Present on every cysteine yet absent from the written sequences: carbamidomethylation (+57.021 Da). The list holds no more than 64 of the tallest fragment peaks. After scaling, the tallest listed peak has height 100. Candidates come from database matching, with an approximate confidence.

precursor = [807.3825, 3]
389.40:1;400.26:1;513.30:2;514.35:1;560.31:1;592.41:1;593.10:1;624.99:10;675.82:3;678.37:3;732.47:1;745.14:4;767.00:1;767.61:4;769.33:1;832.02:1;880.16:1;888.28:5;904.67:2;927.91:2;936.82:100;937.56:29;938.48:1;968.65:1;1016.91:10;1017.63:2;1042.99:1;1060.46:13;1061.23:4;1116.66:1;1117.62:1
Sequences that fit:
- STLSCPPQAQGLYLHPFDCTK - 90%
Monoisotopic mass: 2419.1301 Da; Mass error: -1.8 ppm; Backbone bonds with an ion: 7 of 20; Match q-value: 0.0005; Residues whose order the peaks leave open: S1-T2, P7-Q10, G11-H15, P16-K21
Fragment matches: 767.61: y6 | 675.82: y11 2+ | 888.28: y15 2+ | 936.82: y16 2+ | 624.99: y16 3+ | 1016.91: y17 2+ | 678.37: y17 3+ | 1060.46: y18 2+ | 745.14: y19 3+

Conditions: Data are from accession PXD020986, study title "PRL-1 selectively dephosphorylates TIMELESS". Organism of origin: Drosophila melanogaster. Conditions of this sample: strain: S2; material: cells, immunoprecipitated gel band. Protein digestion was performed with trypsin. The spectra come from LTQ Orbitrap Elite, and fragmentation was by CID. Low-resolution MS/MS; allow 0.5 m/z on fragment masses.